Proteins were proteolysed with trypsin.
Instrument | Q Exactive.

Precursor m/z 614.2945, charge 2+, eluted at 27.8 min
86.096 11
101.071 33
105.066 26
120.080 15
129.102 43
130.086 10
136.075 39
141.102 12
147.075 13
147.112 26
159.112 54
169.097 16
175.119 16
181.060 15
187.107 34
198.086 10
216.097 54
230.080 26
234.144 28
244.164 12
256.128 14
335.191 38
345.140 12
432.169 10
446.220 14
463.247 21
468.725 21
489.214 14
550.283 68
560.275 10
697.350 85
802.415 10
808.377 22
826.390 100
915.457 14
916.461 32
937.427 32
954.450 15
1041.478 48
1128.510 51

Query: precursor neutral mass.
With 1.00728 as the proton mass, (m/z − 1.00728) × 2 = 1226.574 Da.

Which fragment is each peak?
{"y1 +K": 147.112, "y2 +S": 234.144, "y3 +T": 335.191, "y4 +Q": 463.247, "y5 +S": 550.283, "y6 +F": 697.350, "y7 +E": 826.390, "y8 +Q": 954.450, "y9 +S": 1041.478, "y10 +S": 1128.510, "b2 +VS": 187.107, "y1-H2O": 129.102, "y1-NH3": 130.086, "y4-NH3": 446.220, "y7-H2O": 808.377, "y8-NH3": 937.427, "y8-H2O++": 468.725, "b2-H2O": 169.097, "b3-H2O": 256.128, "a2": 159.112, "internal SQ-H2O": 198.086, "internal SQ": 216.097, "internal SQE": 345.140, "internal SSQE": 432.169, "Imm-Q": 101.071, "Imm-F": 120.080}

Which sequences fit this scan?
VSSQEFSQTSK
Match probability: 0.99
Competing matches: none in contention